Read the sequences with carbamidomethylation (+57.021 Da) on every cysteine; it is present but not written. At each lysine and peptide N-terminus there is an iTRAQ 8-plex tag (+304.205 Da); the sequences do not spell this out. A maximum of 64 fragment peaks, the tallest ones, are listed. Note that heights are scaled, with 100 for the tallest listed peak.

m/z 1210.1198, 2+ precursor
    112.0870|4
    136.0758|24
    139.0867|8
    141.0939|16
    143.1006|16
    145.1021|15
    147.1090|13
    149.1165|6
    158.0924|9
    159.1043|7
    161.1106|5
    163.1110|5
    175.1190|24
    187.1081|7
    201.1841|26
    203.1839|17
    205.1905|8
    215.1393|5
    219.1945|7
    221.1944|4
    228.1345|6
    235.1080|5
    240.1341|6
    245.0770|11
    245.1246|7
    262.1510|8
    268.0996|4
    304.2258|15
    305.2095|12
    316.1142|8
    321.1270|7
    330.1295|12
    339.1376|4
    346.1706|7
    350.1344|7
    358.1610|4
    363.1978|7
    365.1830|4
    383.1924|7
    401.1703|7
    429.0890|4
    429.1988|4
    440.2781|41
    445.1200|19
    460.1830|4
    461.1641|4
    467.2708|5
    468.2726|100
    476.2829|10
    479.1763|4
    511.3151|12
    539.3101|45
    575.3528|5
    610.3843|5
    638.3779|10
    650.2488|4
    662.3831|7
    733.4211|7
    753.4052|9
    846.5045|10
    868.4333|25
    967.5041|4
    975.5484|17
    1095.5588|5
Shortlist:
1. YAVDDVQYADEIASVLTSR: 99%
Mods: only the fixed ones | Calculated monoisotopic mass: 2418.2221 Da | Share of listed intensity explained: 67% | Precursor neutral mass: 2418.225 Da
Identified fragments: 175.1190 [y1], 262.1510 [y2], 363.1978 [y3], 476.2829 [y4], 575.3528 [y5], 662.3831 [y6], 733.4211 [y7], 846.5045 [y8], 975.5484 [y9], 468.2726 [b1], 539.3101 [b2], 638.3779 [b3], 753.4052 [b4], 868.4333 [b5], 967.5041 [b6], 1095.5588 [b7], 158.0924 [y1-NH3], 245.1246 [y2-NH3], 346.1706 [y3-NH3], 440.2781 [a1], 511.3151 [a2], 610.3843 [a3], 187.1081 [internal SV], 215.1393 [internal LT], 228.1345 [internal VQ], 235.1080 [internal YA], 245.0770 [internal DE], 316.1142 [internal ADE], 330.1295 [internal VDD], 350.1344 [internal YAD], 358.1610 [internal DEI], 401.1703 [internal AVDD], 429.1988 [internal VDDV], 479.1763 [internal YADE], 112.0870 [imm R-NH3], 136.0758 [imm Y], 305.2095 [tag ion]

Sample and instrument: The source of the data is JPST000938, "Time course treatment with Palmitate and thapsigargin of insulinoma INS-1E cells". organism=Rattus rattus. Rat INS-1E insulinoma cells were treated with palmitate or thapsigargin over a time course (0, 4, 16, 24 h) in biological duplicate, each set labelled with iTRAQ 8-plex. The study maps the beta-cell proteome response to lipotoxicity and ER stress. The sample: material: INS-1E insulinoma cells; strain: INS-1E. Cleavage enzyme: trypsin. Acquisition: HCD on LTQ Orbitrap Velos.